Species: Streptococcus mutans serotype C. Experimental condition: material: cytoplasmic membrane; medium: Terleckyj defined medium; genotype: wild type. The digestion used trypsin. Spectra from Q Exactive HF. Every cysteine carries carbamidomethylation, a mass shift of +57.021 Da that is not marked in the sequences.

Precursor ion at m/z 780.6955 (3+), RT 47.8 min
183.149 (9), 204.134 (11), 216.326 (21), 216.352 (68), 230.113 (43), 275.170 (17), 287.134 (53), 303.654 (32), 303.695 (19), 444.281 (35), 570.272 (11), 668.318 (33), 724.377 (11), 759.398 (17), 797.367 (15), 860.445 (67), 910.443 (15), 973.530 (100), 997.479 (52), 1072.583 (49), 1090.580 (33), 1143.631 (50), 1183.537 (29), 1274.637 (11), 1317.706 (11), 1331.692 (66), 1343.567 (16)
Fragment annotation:
204.134: y_2
275.170: y_3
668.318: y_6
797.367: y_7
910.443: y_8
1183.537: y_11
724.377: b_6
997.479: b_8
1343.567: b_11
570.272: b_9-H2O 2+
Top hit: HKM(ox)TPILCCGESLETYEAGK 90%
Calculated mass: 2339.0596 Da
Share of listed intensity explained: 24%
Protein's organism: Streptococcus mutans
Residues the ladder does not order: H1-I6, L7-C8, G10-E11, T15-E17, G19-K20
Probably mixed in: TQGMAVITSNNPSLK, 2+, precursor 780.91. Ions: b_2 230.113, b_3 287.134, y_4 444.281, y_8 860.445, y_10 1072.583, y_11 1143.631, y_13 1331.692